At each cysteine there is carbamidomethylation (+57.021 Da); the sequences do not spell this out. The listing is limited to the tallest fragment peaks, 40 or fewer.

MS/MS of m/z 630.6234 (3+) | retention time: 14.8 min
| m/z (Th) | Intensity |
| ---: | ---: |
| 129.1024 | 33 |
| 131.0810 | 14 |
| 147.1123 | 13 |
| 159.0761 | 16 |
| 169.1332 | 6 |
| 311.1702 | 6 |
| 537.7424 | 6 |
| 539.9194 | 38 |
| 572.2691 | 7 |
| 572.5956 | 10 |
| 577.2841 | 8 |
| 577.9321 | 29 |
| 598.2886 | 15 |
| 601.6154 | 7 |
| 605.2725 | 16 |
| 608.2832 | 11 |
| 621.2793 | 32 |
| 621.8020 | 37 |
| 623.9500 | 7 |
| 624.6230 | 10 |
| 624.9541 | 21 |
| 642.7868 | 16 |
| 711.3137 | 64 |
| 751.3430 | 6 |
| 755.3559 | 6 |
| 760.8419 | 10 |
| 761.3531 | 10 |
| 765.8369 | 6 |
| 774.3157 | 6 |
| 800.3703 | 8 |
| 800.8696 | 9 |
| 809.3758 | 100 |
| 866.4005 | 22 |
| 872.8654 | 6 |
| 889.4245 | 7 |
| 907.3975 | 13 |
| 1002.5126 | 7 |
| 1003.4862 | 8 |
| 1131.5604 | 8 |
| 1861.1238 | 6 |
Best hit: SANPVHACYRESEQNK 0.99
Chemical formula: C77H120N26O28S
Precursor mass error: -0.1 ppm
Neutral mass: 1888.848 Da
Ion assignments:
y1-H2O 129.1024
y2^2 131.0810
y1 147.1123
b2 159.0761
int(NPV) 311.1702
y13^3 539.9194
y14^3 577.9321
y15^3 601.6154
precursor-H2O^3 624.6230
precursor-NH3^3 624.9541
y10^2 642.7868
y11^2 711.3137
y12^2 760.8419
y13-H2O^2 800.3703
y13-NH3^2 800.8696
y13^2 809.3758
y14^2 866.4005

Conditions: Precursor fragmentation: HCD. Origin: chemical peptide synthesis.